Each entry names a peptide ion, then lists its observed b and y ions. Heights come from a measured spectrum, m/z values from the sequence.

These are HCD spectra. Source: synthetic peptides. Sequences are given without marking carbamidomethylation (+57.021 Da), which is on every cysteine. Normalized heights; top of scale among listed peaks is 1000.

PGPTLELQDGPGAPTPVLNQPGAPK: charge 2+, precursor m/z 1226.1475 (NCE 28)
469.277:1000 [y5] 951.478:740 [b9] 1218.684:699 [y12] 1233.611:430 [b13] 244.166:422 [y2] 1500.817:405 [y16] 595.309:314 [b6] 1020.584:292 [y10] 708.393:258 [b7] 836.451:258 [b8]
1443.795:192 [y15] 824.462:183 [y8] 711.378:170 [y7] 466.266:145 [b5] 1008.500:137 [b10] 1431.711:125 [b15] 1615.844:118 [y17] 597.336:117 [y6] 353.182:73 [b4] 315.203:66 [y3]
1289.721:61 [y13] 1162.574:60 [b12] 1627.833:56 [b17] 1743.902:54 [y18] 1149.110:44 [y23++] 1983.018:37 [b20] 1856.986:37 [y19] 1740.917:30 [b18] 1346.743:30 [y14] 155.081:29 [b2]
1986.029:26 [y20] 372.224:23 [y4] 1121.631:18 [y11] 1105.552:14 [b11] 1177.621:14 [y24++] 147.113:13 [y1] 1330.664:10 [b14] 1854.960:10 [b19] 722.401:9 [y15++]

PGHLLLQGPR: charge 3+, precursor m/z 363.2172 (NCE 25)
457.252:1000 [y4] 329.193:779 [y3] 518.309:664 [b5] 405.224:640 [b4] 570.336:512 [y5] 292.140:350 [b3] 259.658:217 [b5++] 631.393:155 [b6] 175.119:88 [y1] 272.172:83 [y2]
316.200:79 [b6++] 285.672:72 [y5++] 683.420:53 [y6] 380.229:50 [b7++] 203.116:40 [b4++] 229.130:37 [y4++] 165.100:28 [y3++] 136.589:28 [y2++] 495.796:27 [y9++] 155.081:11 [b2]
796.504:10 [y7] 408.740:7 [b8++]

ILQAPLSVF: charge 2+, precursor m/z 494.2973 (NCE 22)
166.086:1000 [y1] 822.508:419 [b8] 723.440:342 [b7] 562.324:180 [y5] 265.155:173 [y2] 426.271:149 [b4] 355.234:97 [b3] 523.324:59 [b5] 636.408:59 [b6] 227.175:59 [b2]
633.361:47 [y6] 761.419:41 [y7] 352.187:27 [y3]

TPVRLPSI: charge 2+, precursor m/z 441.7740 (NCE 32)
684.440:1000 [y6] 391.250:975 [y7++] 781.493:662 [y7] 585.372:413 [y5] 567.361:292 [b5] 132.102:287 [y1] 454.277:249 [b4] 316.187:232 [y3] 751.446:212 [b7] 199.108:145 [b2]
284.184:85 [b5++] 219.134:63 [y2] 376.227:53 [b7++] 429.271:44 [y4] 298.176:43 [b3] 227.642:35 [b4++] 332.711:32 [b6++]

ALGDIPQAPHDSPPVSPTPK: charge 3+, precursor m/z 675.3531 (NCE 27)
777.899:1000 [y15++] 920.465:587 [y18++] 357.177:290 [b4] 185.128:281 [b2] 834.441:168 [y16++] 442.266:150 [y4] 470.261:93 [b5] 1258.643:81 [y12] 244.166:71 [y2] 665.344:68 [y13++]
242.150:59 [b3] 629.825:58 [y12++] 891.955:54 [y17++] 822.472:48 [y8] 529.298:47 [y5] 909.504:40 [y9] 581.299:29 [y11++] 729.373:23 [y14++] 1024.531:13 [y10] 411.740:13 [y8++]
725.419:13 [y7] 1329.680:12 [y13] 147.113:10 [y1] 977.007:9 [y19++] 1161.590:6 [y11] 840.423:5 [b17++] 1554.791:4 [y15] 345.213:3 [y3]

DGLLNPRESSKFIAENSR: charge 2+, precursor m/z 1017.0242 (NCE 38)
959.511:1000 [y17++] 286.140:496 [b3] 175.119:342 [y1] 760.894:268 [y13++] 376.194:245 [y3] 1138.585:168 [y10] 576.274:147 [y5] 836.426:143 [y7] 689.358:108 [y6] 1051.553:95 [y9]
1267.628:83 [y11] 399.224:82 [b4] 262.151:73 [y2] 672.849:65 [b12++] 964.521:64 [y8] 505.237:63 [y4] 1197.622:51 [b11] 874.458:42 [y15++] 1069.527:41 [b10] 817.916:40 [y14++]
766.421:39 [b7] 895.463:38 [b8] 1344.691:29 [b12] 173.056:28 [b2] 513.267:24 [b5]

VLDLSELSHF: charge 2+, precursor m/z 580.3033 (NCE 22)
947.447:1000 [y8] 213.160:939 [b2] 328.187:583 [b3] 719.336:472 [y6] 832.420:178 [y7] 441.271:164 [b4] 632.304:141 [y5] 390.177:117 [y3] 503.261:109 [y4] 1060.531:106 [y9]
530.769:93 [y9++] 303.145:84 [y2] 497.764:61 [b9++] 528.303:54 [b5] 657.345:34 [b6] 166.086:30 [y1] 474.227:25 [y8++] 770.429:21 [b7] 994.520:14 [b9] 857.461:10 [b8]
416.714:9 [y7++] 360.172:1 [y6++]

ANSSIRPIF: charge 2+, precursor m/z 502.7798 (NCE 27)
819.472:1000 [y7] 732.440:457 [y6] 186.087:441 [b2] 645.408:422 [y5] 166.086:333 [y1] 532.324:312 [y4] 376.223:130 [y3] 839.473:123 [b8] 629.337:123 [b6] 273.119:97 [b3]
467.261:38 [y8++] 933.515:36 [y8] 420.240:31 [b8++] 363.698:28 [b7++] 279.170:21 [y2] 360.151:15 [b4] 410.240:11 [y7++] 726.389:8 [b7] 315.172:6 [b6++]

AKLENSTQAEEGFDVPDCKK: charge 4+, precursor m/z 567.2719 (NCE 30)
647.318:1000 [y5] 697.816:467 [y12++] 324.163:292 [y5++] 597.777:261 [y10++] 662.298:213 [y11++] 746.387:208 [y6] 533.255:201 [y9++] 861.413:172 [y7] 435.238:146 [y3] 200.139:142 [b2]
761.846:116 [y13++] 556.309:115 [b5] 442.266:115 [b4] 744.389:113 [b7] 643.341:111 [b6] 373.697:110 [y6++] 1065.503:102 [y9] 550.265:94 [y4] 872.447:91 [b8] 147.113:86 [y1]
322.174:43 [b6++] 943.484:41 [b9] 504.745:40 [y8++] 436.727:36 [b8++] 372.698:35 [b7++] 1008.482:35 [y8] 275.208:33 [y2] 431.210:31 [y7++] 1194.546:31 [y10] 313.223:28 [b3]
472.246:27 [b9++] 1072.527:24 [b10] 278.658:23 [b5++] 812.370:23 [y14++] 1323.589:18 [y11] 703.333:17 [b13++] 218.123:10 [y3++]

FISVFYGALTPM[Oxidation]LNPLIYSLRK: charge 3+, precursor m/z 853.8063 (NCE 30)
730.918:1000 [y12++] 1460.829:815 [y12] 989.614:655 [y8] 261.160:606 [b2] 902.013:364 [y16++] 983.545:346 [y17++] 666.393:341 [y5] 781.442:314 [y13++] 1057.079:290 [y18++] 348.192:282 [b3]
1150.130:263 [y20++] 1561.877:225 [y13] 147.113:220 [y1] 1106.614:195 [y19++] 779.477:192 [y6] 1103.657:169 [y9] 503.330:141 [y4]

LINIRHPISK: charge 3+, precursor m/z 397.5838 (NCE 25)
482.788:1000 [y8++] 539.330:693 [y9++] 234.145:242 [y2] 222.644:202 [y4++] 444.282:144 [y4] 747.462:105 [b6] 227.175:88 [b2] 147.113:68 [y1] 425.767:68 [y7++] 610.404:56 [b5]
844.515:52 [b7] 374.235:49 [b6++] 422.761:34 [b7++] 347.229:27 [y3] 522.819:23 [b9++] 737.442:23 [y6] 341.218:20 [b3] 369.224:19 [y6++] 479.303:17 [b8++] 581.341:14 [y5]
305.705:8 [b5++] 291.174:6 [y5++]

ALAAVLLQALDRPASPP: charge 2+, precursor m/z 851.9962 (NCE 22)
213.123:1000 [y2] 1490.869:416 [b15] 852.457:290 [y8] 1235.747:280 [b12] 468.245:233 [y5] 1051.553:116 [y10] 739.373:111 [y7] 923.495:97 [y9] 300.155:95 [y3] 624.346:79 [y6]
426.271:72 [b5] 539.355:68 [b6] 1164.637:65 [y11] 780.498:59 [b8] 1403.837:58 [b14] 964.619:54 [b10] 652.439:52 [b7] 618.377:50 [b12++] 745.938:49 [b15++] 1277.721:45 [y12]
1079.646:32 [b11]

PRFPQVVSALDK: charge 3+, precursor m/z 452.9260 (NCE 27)
533.293:1000 [y5] 313.674:809 [b5++] 626.341:764 [b5] 632.361:714 [y6] 725.409:492 [b6] 731.430:283 [y7] 363.208:234 [b6++] 262.140:203 [y2] 446.261:187 [y4] 401.230:137 [b3]
375.224:136 [y3] 147.113:76 [y1] 316.684:73 [y6++] 254.161:73 [b2] 630.359:38 [y11++] 548.319:33 [b10++] 824.478:32 [b7] 412.742:30 [b7++] 267.150:25 [y5++] 249.645:22 [b4++]
201.118:22 [b3++] 498.282:21 [b4] 456.259:17 [b8++] 478.774:15 [y9++] 859.488:13 [y8] 366.219:11 [y7++] 982.547:6 [b9] 552.308:6 [y10++] 491.777:5 [b9++]